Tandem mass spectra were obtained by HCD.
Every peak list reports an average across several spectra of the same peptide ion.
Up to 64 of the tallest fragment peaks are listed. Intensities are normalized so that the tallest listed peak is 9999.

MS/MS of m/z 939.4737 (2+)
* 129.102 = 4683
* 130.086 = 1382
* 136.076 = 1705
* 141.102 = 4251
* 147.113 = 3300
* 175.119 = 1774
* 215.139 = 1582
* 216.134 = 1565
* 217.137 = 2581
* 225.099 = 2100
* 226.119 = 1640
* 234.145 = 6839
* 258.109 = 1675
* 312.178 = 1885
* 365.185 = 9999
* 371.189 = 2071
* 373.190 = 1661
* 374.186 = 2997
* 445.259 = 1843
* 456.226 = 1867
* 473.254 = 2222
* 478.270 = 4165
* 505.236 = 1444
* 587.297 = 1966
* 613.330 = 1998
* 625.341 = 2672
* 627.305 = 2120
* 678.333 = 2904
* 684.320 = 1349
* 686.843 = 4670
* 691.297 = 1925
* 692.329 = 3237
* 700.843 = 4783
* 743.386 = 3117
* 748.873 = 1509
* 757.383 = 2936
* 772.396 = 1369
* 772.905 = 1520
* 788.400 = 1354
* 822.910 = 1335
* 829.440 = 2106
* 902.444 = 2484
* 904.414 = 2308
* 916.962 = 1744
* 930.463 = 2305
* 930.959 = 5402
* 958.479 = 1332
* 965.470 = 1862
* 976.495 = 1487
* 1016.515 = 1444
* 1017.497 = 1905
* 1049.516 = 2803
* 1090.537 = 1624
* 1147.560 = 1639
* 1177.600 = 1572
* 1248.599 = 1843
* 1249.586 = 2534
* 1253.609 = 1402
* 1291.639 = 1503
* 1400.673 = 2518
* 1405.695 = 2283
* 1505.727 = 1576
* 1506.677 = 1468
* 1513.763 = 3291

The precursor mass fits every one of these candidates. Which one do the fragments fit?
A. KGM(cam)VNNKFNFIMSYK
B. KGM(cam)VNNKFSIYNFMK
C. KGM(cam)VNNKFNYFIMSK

Answer: C

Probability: 95%
Ion assignments:
147.113 → y(1)
234.145 → y(2)
365.185 → y(3)
478.270 → y(4)
625.341 → y(5)
788.400 → y(6)
902.444 → y(7)
1049.516 → y(8)
1177.600 → y(9)
1291.639 → y(10)
1405.695 → y(11)
374.186 → b(3)
473.254 → b(4)
587.297 → b(5)
829.440 → b(7)
976.495 → b(8)
1090.537 → b(9)
1253.609 → b(10)
627.305 → b(10)(2+)
1400.673 → b(11)
700.843 → b(11)(2+)
1513.763 → b(12)
757.383 → b(12)(2+)
822.910 → b(13)(2+)
129.102 → y(1)-H2O
130.086 → y(1)-NH3
216.134 → y(2)-H2O
456.226 → b(4)-NH3
684.320 → b(6)-NH3
692.329 → b(11)-NH3(2+)
748.873 → b(12)-NH3(2+)
445.259 → a(4)
930.463 → precursor-H2O(2+)
930.959 → precursor-NH3(2+)
136.076 → immonium Y